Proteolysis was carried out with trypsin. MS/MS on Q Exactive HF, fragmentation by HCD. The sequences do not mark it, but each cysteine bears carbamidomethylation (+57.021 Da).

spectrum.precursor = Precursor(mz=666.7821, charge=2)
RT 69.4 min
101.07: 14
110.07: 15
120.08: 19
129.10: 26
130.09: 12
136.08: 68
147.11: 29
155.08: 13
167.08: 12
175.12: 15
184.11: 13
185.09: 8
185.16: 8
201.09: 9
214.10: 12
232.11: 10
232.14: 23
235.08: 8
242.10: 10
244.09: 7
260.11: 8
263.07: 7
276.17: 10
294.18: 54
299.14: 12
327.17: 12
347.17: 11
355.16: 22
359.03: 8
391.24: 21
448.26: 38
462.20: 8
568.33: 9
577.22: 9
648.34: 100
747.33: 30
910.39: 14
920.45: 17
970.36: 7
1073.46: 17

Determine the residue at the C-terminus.
That is arginine (R).

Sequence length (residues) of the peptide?
11 residues.

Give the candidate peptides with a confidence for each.
QMYYGIDDDGR, 99%

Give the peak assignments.
  136.08 immonium Y
  747.33 y(7)
  232.14 y(2)
  1073.46 y(9)
  175.12 y(1)
  101.07 a(1)
  910.39 y(8)
  347.17 y(3)
  232.11 a(2)
  242.10 b(2)-H2O
  577.22 y(5)
  462.20 y(4)
  260.11 b(2)